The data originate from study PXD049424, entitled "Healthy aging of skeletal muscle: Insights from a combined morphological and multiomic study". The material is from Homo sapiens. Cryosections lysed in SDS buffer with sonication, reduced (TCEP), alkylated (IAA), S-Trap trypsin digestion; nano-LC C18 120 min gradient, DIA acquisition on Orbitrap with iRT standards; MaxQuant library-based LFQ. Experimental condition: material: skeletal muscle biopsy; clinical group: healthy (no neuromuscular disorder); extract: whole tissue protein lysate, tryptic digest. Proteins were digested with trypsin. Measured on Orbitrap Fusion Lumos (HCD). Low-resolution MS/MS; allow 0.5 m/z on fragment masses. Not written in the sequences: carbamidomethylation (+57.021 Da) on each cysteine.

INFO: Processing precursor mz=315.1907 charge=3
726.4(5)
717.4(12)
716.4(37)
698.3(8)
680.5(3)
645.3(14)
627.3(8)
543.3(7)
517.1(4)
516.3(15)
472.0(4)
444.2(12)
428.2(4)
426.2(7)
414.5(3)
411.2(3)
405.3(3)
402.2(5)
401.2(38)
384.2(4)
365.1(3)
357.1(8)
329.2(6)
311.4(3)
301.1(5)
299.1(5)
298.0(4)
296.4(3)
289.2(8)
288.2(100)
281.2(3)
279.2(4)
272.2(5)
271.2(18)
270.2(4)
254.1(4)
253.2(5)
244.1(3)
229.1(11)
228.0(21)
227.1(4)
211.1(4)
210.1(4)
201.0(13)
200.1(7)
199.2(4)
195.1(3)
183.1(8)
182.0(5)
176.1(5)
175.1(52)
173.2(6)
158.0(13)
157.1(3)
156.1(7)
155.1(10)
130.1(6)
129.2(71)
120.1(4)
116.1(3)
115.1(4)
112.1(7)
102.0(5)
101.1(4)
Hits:
#1 VKAEDLLR, high
Chemical formula: C41H74N12O13 | Calculated mass: 942.5498 Da | Explained intensity: 57% | Bond coverage: 6 of 7 | Protein: Myosin-binding protein C, slow-type (MYBPC1, Q00872) | Position in protein: 81-88 | Species: Homo sapiens | Neutral mass: 942.550 Da | Residues the ladder does not order: V1-K2
Fragment matches:
y1-17	158.0
y1	175.1
a2	200.1
y3^2	201.0
b2-18	210.1
b2-17	211.1
b2	228.0
y2-18	270.2
a3 or y2-17	271.2
b3-18	281.2
y2	288.2
b3	299.1
y3-17	384.2
y3	401.2
y3+i	402.2
b4	428.2
y4	516.3
y4+i	517.1
b5	543.3
y5	645.3
y6	716.4
y6+i	717.4